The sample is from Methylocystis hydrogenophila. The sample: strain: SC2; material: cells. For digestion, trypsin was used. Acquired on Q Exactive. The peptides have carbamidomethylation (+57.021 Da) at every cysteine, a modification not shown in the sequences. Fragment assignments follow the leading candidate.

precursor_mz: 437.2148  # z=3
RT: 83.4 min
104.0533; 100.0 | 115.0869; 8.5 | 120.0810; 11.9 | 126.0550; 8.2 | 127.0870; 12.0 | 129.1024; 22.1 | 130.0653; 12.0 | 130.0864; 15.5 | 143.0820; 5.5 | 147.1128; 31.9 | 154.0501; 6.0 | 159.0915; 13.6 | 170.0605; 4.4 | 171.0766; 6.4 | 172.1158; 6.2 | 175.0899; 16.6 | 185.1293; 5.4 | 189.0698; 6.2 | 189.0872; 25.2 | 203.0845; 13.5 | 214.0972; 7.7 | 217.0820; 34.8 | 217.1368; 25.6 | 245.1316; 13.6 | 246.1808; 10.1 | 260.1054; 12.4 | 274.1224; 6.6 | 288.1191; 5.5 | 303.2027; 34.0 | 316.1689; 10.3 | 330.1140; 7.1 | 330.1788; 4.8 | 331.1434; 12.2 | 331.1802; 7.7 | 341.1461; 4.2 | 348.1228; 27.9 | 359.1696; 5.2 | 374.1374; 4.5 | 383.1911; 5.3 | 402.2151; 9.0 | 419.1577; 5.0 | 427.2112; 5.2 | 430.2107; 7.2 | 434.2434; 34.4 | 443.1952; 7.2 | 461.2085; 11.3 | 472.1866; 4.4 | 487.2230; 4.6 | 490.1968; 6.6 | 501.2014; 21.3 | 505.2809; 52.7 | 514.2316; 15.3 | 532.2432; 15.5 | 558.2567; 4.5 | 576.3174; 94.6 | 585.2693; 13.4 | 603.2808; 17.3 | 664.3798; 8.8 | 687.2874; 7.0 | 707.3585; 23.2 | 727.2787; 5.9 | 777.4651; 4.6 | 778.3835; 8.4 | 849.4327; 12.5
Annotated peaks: 147.1128 [y1 +K], 246.1808 [y2 +V], 303.2027 [y3 +G], 434.2434 [y4 +M], 505.2809 [y5 +A], 576.3174 [y6 +A], 707.3585 [y7 +M], 849.4327 [y9 +AA], 217.0820 [b2 +SE], 348.1228 [b3 +M], 461.2085 [b4 +L], 532.2432 [b5 +A], 603.2808 [b6 +A], 129.1024 [y1-H2O], 130.0864 [y1-NH3], 330.1140 [b3-H2O], 443.1952 [b4-H2O], 514.2316 [b5-H2O], 585.2693 [b6-H2O], 189.0872 [a2], 115.0869 [internal AA-CO], 143.0820 [internal AA], 175.0899 [internal AM-CO], 185.1293 [internal LA], 189.0698 [internal MG], 203.0845 [internal AM], 217.1368 [internal ML-CO], 245.1316 [internal ML], 260.1054 [internal AMG], 274.1224 [internal AAM], 316.1689 [internal MLA], 331.1434 [internal AAMG], 104.0533 [imm M]
Peptide: SEMLAAMAAMGVK (confidence 0.99)
Mass error: -1.1 ppm | Intensity explained: 77% | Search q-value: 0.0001 | From protein: Glutamine synthetase (glnA, A0A9W6GT21) | Residues: 223-235 | Observed mass: 1308.623 Da